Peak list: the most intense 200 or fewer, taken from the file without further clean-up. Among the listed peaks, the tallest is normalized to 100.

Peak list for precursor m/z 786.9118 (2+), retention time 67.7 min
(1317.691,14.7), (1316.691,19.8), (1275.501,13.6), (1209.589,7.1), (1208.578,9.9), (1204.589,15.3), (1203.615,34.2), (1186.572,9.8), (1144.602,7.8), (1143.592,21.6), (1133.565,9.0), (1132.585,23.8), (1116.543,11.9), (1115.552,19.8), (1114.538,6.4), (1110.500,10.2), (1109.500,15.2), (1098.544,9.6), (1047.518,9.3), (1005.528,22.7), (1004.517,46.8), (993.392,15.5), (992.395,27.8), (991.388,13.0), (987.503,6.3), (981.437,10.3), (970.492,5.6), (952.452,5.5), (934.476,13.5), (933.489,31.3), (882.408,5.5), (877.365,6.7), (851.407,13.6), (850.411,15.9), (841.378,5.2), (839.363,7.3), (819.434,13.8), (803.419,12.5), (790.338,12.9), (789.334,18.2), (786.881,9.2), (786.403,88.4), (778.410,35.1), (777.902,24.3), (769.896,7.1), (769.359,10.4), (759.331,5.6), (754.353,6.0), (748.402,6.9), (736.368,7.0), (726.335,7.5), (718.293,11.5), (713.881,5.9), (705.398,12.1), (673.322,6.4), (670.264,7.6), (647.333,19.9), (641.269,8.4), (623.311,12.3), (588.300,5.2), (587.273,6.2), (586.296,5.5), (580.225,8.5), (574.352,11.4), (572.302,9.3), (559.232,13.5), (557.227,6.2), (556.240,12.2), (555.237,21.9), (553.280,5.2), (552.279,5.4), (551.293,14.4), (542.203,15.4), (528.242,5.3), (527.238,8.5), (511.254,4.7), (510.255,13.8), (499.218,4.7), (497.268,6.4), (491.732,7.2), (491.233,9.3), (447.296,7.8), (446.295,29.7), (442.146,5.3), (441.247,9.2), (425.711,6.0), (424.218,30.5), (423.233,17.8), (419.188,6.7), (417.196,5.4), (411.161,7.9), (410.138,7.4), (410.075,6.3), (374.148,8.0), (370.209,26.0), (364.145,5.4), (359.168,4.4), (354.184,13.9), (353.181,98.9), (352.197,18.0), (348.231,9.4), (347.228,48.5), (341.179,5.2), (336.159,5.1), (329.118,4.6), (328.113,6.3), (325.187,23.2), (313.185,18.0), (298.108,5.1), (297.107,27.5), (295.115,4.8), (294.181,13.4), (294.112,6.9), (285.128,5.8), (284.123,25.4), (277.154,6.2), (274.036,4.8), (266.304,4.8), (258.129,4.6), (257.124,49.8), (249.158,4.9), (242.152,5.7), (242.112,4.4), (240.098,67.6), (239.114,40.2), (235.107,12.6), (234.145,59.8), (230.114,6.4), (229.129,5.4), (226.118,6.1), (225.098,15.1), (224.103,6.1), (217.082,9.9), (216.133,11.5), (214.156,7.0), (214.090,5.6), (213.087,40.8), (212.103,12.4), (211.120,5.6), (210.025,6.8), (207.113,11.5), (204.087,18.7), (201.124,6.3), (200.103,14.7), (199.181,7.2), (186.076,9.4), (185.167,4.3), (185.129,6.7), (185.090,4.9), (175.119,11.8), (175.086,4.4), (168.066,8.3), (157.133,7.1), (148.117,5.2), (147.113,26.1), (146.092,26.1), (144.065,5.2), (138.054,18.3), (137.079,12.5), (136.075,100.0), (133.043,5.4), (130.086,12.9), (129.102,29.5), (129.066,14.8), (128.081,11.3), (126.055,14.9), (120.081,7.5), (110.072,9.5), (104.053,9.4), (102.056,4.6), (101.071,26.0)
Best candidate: QQLAQANNMQVLSK
Estimated confidence: 99%
Mods: none
Molecular formula: C65H113N21O22S
Monoisotopic mass: 1571.8090 Da
Backbone bonds with an ion: 12 of 13
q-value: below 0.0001
Protein match: Eukaryotic translation initiation factor 3 subunit D (DPMN_041389, A0A9D4CZB3)
Observed mass: 1571.809 Da
Order taken from the database: none
Peak annotations:
147.11 → y_1
234.15 → y_2
347.23 → y_3
446.30 → y_4
574.35 → y_5
705.40 → y_6
819.43 → y_7
933.49 → y_8
1004.52 → y_9
1132.59 → y_10
1203.62 → y_11
1316.69 → y_12
257.12 → b_2
370.21 → b_3
441.25 → b_4
129.10 → y_1-18
130.09 → y_1-17
216.13 → y_2-18
987.50 → y_9-17
1115.55 → y_10-17
1186.57 → y_11-17
713.88 → y_13-18(2+)
239.11 → b_2-18
240.10 → b_2-17
352.20 → b_3-18
353.18 → b_3-17
423.23 → b_4-18
424.22 → b_4-17
551.29 → b_5-18
552.28 → b_5-17
623.31 → b_6-17
736.37 → b_7-18
850.41 → b_8-18
1109.50 → b_10-18
1208.58 → b_11-18
101.07 → a_1
229.13 → a_2
777.90 → precursor-18(2+)
778.41 → precursor-17(2+)
157.13 → int(LA-28)
185.13 → int(LA)
200.10 → int(AQ)
201.12 → int(LS)
313.19 → int(QLA)
374.15 → int(NMQ)
104.05 → imm(M)
148.12 → y_1 M+1
258.13 → b_2 M+1
348.23 → y_3 M+1
354.18 → b_3-17 M+1
447.30 → y_4 M+1
851.41 → b_8-18 M+1
1005.53 → y_9 M+1
1110.50 → b_10-18 M+1
1209.59 → b_11-18 M+1
1317.69 → y_12 M+1

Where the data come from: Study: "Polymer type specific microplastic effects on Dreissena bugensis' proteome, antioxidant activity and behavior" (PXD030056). The sample was prepared from Dreissena rostriformis bugensis. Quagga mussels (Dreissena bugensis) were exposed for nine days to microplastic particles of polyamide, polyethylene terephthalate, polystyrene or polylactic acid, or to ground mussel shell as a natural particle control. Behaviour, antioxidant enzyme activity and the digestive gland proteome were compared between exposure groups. Sample details: material: digestive gland. Peptides were produced with trypsin as the protease. Acquisition instrument: Q Exactive HF-X.